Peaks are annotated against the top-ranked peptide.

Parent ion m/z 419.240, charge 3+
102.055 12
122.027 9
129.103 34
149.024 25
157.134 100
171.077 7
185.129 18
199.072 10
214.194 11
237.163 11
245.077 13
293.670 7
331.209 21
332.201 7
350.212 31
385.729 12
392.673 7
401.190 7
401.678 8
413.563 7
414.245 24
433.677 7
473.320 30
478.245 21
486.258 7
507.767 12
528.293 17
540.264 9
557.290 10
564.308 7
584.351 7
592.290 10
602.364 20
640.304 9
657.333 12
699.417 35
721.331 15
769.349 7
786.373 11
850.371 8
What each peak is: 473.32 [y4], 237.16 [y4++], 602.36 [y5], 699.42 [y6], 350.21 [y6++], 385.73 [y7++], 507.77 [y9++], 564.31 [y10++], 486.26 [b4], 557.29 [b5], 584.35 [y5-H2O], 540.26 [b5-NH3], 214.19 [a2], 413.56 [prec-NH3+++], 102.06 [imm(E)]
Top candidate: KLDEAPEGKRL
P(correct): 99%
PTMs: none | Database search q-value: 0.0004 | From protein: Formin-1 (FMN1, Q68DA7)

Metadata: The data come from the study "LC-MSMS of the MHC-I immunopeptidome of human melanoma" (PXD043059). The analysed material came from Homo sapiens. The sample: extract: MHC class I immunoprecipitated peptides. The peptides under study were measured in the absence of a protease digestion step. Which instrument? orbitrap.